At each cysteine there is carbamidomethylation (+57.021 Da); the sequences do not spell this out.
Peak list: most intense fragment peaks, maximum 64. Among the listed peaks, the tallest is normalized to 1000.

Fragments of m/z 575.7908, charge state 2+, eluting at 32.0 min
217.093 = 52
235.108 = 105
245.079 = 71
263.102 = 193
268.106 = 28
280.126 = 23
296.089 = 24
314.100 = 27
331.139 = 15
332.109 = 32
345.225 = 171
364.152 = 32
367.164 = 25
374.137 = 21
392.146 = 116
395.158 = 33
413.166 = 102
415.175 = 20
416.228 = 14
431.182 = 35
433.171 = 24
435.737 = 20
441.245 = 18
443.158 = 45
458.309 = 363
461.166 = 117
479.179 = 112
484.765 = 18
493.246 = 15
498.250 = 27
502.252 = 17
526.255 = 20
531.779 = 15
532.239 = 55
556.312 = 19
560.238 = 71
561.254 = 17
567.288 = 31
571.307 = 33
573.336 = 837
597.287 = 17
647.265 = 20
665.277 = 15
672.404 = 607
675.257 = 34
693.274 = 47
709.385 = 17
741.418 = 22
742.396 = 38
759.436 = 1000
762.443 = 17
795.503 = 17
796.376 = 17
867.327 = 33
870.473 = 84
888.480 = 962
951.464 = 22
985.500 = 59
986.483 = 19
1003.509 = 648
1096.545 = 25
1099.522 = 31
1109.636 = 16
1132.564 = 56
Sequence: FDESVDIAVR
Confidence: secure, 99%
Modifications: none
Chemical formula: C50H79N13O18
Calculated mass: 1149.5666 Da
Precursor error: +0.4 ppm
Intensity explained: 85%
Bond coverage: 7 of 9
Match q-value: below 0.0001
Protein's organism: Flavobacterium johnsoniae
Precursor neutral mass: 1149.567 Da
What each peak is: {"235.108": "a2", "245.079": "internal DE", "263.102": "b2", "314.100": "internal DES-H2O", "332.109": "internal DES", "345.225": "y3", "364.152": "a3", "374.137": "b3-H2O", "392.146": "b3", "435.737": "y8-H2O^2+", "458.309": "y4", "461.166": "b4-H2O", "479.179": "b4", "502.252": "y9^2+", "556.312": "y5-NH3", "560.238": "b5-H2O", "573.336": "y5", "665.277": "a6", "672.404": "y6", "675.257": "b6-H2O", "693.274": "b6", "759.436": "y7", "870.473": "y8-H2O", "888.480": "y8", "985.500": "y9-H2O", "986.483": "y9-NH3", "1003.509": "y9"}

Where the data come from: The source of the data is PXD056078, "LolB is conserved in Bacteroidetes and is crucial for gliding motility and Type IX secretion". Taxonomy: Flavobacterium johnsoniae. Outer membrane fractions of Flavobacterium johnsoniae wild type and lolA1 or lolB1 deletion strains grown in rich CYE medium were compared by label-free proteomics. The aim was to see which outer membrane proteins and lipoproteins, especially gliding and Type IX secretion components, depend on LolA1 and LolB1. Digestion protease: trypsin. The mass spectrometer used for acquisition was timsTOF Pro.